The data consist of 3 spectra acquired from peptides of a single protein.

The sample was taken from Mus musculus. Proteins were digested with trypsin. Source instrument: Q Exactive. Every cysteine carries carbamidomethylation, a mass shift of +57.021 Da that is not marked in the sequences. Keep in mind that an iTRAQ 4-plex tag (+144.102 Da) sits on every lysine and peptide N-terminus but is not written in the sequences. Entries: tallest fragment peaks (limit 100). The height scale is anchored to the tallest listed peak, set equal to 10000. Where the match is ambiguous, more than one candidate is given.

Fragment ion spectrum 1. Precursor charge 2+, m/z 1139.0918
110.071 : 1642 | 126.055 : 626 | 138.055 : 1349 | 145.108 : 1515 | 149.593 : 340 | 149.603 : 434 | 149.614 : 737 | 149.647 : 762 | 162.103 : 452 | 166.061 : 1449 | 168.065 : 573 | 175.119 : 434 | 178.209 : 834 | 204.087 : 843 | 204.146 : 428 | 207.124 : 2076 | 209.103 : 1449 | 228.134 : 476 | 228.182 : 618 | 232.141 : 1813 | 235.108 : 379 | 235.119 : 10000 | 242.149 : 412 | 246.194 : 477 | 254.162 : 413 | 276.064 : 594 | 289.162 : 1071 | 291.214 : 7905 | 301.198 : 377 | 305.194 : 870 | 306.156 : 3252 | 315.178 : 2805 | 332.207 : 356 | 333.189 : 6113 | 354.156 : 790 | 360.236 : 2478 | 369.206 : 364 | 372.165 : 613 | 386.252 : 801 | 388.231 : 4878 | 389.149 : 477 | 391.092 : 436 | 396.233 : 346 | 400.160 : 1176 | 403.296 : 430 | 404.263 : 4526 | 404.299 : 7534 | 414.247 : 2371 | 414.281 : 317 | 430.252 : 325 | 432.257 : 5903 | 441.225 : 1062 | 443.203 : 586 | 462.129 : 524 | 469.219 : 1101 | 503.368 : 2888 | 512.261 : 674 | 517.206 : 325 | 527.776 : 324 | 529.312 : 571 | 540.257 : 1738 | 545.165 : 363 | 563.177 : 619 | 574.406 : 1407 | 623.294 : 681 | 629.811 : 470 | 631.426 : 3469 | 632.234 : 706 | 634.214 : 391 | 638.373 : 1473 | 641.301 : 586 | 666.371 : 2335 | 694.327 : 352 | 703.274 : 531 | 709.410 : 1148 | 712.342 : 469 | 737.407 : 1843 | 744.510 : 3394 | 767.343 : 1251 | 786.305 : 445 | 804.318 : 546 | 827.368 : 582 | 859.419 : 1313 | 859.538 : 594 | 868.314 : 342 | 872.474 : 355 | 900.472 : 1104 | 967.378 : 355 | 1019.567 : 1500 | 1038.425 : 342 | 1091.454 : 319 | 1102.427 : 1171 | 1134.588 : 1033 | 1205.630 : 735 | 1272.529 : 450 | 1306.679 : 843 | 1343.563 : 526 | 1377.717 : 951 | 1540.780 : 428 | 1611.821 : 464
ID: STVPHAYATADCDLGAVLK (secure)
Fragment assignments:
291.21 y1
404.30 y2
503.37 y3
574.41 y4
631.43 y5
744.51 y6
859.54 y7
1019.57 y8
1134.59 y9
1205.63 y10
1306.68 y11
1377.72 y12
1540.78 y13
1611.82 y14
232.14 b1
333.19 b2
432.26 b3
529.31 b4
666.37 b5
737.41 b6
900.47 b7
629.81 b11^2
767.34 b13^2
315.18 b2-18
414.25 b3-18
527.78 b9-18^2
204.15 a1
305.19 a2
404.26 a3
638.37 a5
709.41 a6
872.47 a7
207.12 int PH-28
209.10 int HA
228.13 int GAV
235.11 int AY
235.12 int PH
242.15 int LGA
276.06 int DC
306.16 int PHA
372.17 int HAY
389.15 int CDL
391.09 int DCD
443.20 int HAYA
462.13 int ADCD
469.22 int PHAY
540.26 int PHAYA
641.30 int PHAYAT
110.07 imm H
145.11 tag ion

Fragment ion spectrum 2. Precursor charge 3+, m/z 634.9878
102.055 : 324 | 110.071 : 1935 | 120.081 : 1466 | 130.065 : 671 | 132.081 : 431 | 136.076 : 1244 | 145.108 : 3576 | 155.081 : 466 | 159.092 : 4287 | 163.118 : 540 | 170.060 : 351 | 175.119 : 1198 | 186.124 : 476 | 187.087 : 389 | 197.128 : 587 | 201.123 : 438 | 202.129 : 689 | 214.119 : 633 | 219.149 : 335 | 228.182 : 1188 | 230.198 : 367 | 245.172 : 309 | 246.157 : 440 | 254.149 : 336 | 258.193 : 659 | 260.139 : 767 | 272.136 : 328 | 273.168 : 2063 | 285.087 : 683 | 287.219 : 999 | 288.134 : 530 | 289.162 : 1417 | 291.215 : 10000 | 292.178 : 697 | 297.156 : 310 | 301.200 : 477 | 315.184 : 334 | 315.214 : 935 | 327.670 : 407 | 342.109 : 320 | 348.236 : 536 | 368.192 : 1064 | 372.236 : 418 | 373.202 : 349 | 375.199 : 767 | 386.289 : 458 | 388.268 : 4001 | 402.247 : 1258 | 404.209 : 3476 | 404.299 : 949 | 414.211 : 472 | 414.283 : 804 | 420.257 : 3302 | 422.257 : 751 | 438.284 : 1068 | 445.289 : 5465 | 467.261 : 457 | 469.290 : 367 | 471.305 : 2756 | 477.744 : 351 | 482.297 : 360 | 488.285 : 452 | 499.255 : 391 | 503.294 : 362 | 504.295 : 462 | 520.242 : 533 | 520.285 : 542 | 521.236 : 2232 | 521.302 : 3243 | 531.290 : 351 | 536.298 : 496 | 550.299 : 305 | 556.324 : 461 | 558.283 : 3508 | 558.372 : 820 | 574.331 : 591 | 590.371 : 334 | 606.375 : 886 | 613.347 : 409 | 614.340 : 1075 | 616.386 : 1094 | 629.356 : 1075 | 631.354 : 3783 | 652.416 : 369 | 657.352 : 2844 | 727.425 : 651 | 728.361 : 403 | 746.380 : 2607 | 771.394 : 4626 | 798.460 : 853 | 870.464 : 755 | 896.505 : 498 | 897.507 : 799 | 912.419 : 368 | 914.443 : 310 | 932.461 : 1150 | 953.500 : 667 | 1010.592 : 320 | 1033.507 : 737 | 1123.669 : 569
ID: QMPGVNVTWDGEGPK (probable)
Fragment assignments:
291.22 y1
388.27 y2
445.29 y3
574.33 y4
631.35 y5
746.38 y6
932.46 y7
1033.51 y8
273.17 b1
404.21 b2
558.28 b4
657.35 b5
771.39 b6
870.46 b7
186.12 y2-17^2
556.32 y4-18
613.35 y5-18
914.44 y7-18
953.50 b8-18
245.17 a1
629.36 a5
155.08 int PG
201.12 int VT
214.12 int VN
254.15 int PGV
260.14 int TW-28
288.13 int TW
368.19 int PGVN
467.26 int PGVNV
102.06 imm E
159.09 imm W
145.11 tag ion

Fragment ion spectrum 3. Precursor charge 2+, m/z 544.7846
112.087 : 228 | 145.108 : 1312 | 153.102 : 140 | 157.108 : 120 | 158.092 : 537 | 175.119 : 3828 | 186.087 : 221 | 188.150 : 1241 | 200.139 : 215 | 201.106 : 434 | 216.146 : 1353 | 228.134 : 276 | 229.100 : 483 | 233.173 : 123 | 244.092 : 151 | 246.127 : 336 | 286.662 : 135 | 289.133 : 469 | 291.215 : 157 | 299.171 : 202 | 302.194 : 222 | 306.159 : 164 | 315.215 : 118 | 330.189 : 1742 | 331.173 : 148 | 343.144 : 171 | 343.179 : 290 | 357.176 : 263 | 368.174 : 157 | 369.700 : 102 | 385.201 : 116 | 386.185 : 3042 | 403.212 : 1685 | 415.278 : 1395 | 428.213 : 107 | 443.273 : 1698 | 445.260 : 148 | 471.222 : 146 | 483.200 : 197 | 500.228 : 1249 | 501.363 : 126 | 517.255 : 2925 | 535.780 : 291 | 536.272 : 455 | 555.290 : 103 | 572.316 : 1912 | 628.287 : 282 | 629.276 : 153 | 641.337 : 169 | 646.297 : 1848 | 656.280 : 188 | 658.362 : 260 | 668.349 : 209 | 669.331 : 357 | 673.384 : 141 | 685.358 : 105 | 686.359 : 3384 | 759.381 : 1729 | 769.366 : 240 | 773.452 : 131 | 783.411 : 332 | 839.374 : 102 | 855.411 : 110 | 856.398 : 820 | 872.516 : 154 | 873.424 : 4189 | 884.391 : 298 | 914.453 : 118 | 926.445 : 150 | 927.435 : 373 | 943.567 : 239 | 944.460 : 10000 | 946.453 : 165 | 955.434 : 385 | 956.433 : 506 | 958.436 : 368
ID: ANLENPMR (secure)
Fragment assignments:
175.12 y1
306.16 y2
403.21 y3
517.26 y4
646.30 y5
759.38 y6
873.42 y7
216.15 b1
330.19 b2
443.27 b3
572.32 b4
686.36 b5
783.41 b6
914.45 b7
157.11 y1-18
158.09 y1-17
289.13 y2-17
385.20 y3-18
386.19 y3-17
500.23 y4-17
628.29 y5-18
629.28 y5-17
855.41 y7-18
856.40 y7-17
428.21 y7-18^2
555.29 b4-17
668.35 b5-18
669.33 b5-17
188.15 a1
302.19 a2
415.28 a3
658.36 a5
535.78 precursor-18^2
536.27 precursor-17^2
200.14 int NL-28
201.11 int PM-28
228.13 int NL
229.10 int PM
244.09 int EN
343.14 int NPM
357.18 int NLE
471.22 int NLEN
112.09 imm R-17
145.11 tag ion

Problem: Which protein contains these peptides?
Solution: Pyruvate dehydrogenase protein X component, mitochondrial (Pdhx, Q8BKZ9).

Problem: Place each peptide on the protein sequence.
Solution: STVPHAYATADCDLGAVLK (296-314), QMPGVNVTWDGEGPK (342-356), ANLENPMR (492-499).

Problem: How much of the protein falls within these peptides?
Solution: 42 out of 501 residues (8%).